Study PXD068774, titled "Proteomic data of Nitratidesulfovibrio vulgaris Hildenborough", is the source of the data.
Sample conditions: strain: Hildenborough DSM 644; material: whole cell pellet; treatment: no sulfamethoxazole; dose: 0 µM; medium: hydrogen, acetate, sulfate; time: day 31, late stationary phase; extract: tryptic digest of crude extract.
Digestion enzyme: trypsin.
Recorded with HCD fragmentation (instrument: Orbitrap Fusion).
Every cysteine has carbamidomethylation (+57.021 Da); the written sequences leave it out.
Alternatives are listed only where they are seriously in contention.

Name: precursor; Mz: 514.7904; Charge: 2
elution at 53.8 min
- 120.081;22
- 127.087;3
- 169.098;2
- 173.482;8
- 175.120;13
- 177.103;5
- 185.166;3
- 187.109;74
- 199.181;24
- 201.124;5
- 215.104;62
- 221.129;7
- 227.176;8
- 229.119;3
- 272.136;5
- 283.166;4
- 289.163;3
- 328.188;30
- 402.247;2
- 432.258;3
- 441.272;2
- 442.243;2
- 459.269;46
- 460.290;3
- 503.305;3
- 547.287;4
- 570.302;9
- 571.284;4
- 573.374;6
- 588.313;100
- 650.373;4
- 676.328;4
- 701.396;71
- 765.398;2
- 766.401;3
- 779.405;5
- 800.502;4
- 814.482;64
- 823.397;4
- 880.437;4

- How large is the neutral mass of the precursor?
  Taking the proton mass 1.00728 off the m/z and then multiplying by 2 gives 1027.566 Da.

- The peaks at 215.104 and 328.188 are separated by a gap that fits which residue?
  gap=113.084; residue=leucine or isoleucine (L/I); residue mass=113.084

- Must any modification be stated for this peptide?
  No, nothing to report.

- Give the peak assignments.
  175.12 = y(1) +R | 289.16 = y(2) +N | 402.25 = y(3) +L | 459.27 = y(4) +G | 588.31 = y(5) +E | 701.40 = y(6) +I | 814.48 = y(7) +L | 215.10 = b(2) +DV | 328.19 = b(3) +L | 441.27 = b(4) +I | 272.14 = y(2)-NH3 | 442.24 = y(4)-NH3 | 570.30 = y(5)-H2O | 571.28 = y(5)-NH3 | 187.11 = a(2) | 199.18 = int. LI-CO | 227.18 = int. LI

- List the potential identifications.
  DVLIEGLNR, secure

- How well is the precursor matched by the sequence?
  The computed m/z is 514.7904; the error is therefore 0.0 ppm.